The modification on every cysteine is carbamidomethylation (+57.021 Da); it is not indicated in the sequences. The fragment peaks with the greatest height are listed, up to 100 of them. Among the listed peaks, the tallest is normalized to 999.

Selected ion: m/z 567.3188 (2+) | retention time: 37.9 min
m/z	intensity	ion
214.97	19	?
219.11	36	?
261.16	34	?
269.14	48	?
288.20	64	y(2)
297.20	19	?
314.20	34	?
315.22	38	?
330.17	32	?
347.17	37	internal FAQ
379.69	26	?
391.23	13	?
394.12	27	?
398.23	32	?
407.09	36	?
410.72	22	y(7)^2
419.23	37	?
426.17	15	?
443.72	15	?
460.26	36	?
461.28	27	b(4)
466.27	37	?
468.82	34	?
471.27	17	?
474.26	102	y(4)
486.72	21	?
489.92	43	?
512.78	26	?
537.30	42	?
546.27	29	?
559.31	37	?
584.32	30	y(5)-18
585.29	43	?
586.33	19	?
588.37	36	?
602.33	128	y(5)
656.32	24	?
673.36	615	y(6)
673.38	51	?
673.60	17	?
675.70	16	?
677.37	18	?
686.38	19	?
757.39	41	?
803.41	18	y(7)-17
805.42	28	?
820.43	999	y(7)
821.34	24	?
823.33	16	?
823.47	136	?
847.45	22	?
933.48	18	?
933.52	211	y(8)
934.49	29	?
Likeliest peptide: SLIFAQGELR
How sure: confident
PTMs: none | Elemental formula: C51H84N14O15 | Theoretical neutral mass: 1132.6241 Da | Explained intensity: 63% | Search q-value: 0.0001 | From protein: PaaI-family thioesterase-like protein (CCNA_03564, A0A0H3CFA2) | Precursor neutral mass: 1132.623 Da | Order not fixed by the main ion series: S1-L2, G7-E8, L9-R10

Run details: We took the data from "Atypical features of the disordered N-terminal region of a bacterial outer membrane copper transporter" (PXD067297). Sample: Caulobacter vibrioides NA1000. Sample details: strain: NA1000; medium: PYE. The digest was prepared with trypsin. Instrument of acquisition: timsTOF Pro.